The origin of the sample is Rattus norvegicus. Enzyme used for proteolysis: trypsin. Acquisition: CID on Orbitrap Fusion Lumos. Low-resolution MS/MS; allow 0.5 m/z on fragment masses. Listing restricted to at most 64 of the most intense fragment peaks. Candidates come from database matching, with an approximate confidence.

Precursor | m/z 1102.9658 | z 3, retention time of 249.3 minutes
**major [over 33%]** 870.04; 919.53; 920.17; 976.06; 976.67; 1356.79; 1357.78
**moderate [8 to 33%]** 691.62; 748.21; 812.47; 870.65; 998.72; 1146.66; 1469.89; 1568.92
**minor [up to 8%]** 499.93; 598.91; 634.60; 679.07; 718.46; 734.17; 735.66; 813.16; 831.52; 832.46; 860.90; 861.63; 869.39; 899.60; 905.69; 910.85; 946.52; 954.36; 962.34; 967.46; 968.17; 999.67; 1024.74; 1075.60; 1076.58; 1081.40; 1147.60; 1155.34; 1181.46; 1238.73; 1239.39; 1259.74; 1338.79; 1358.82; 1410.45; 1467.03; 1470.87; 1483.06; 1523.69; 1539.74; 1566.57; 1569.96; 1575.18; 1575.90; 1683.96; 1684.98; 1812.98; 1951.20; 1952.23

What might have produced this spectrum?
[TMT6plex]-LAQK[TMT6plex]VPTANLEDVLPLAEDLTEILSR
Confidence: firm, 99%

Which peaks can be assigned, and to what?
499.93 [b5(2+)]; 598.91 [b7(2+)]; 634.60 [b8(2+)]; 679.07 [y12(2+)]; 691.62 [b9(2+)]; 718.46 [y6]; 735.66 [y13(2+)]; 748.21 [b10(2+)]; 812.47 [b11(2+)]; 831.52 [y7]; 832.46 [y7 isotope]; 870.04 [b12(2+)]; 899.60 [b4]; 919.53 [b13(2+)]; 946.52 [y8]; 976.06 [b14(2+)]; 998.72 [b5]; 999.67 [b5 isotope]; 1024.74 [b15(2+)]; 1075.60 [y9]; 1076.58 [y9 isotope]; 1081.40 [b16(2+)]; 1146.66 [y10]; 1147.60 [y10 isotope]; 1155.34 [y21(2+)]; 1181.46 [b18(2+)]; 1238.73 [b19(2+)]; 1259.74 [y11]; 1338.79 [y12-18]; 1356.79 [y12]; 1357.78 [y12 isotope]; 1410.45 [b22(2+)]; 1469.89 [y13]; 1470.87 [y13 isotope]; 1483.06 [y25(2+)]; 1523.69 [b24(2+)]; 1568.92 [y14]; 1569.96 [y14 isotope]; 1683.96 [y15]; 1684.98 [y15 isotope]; 1812.98 [y16]; 1951.20 [b14]; 1952.23 [b14 isotope]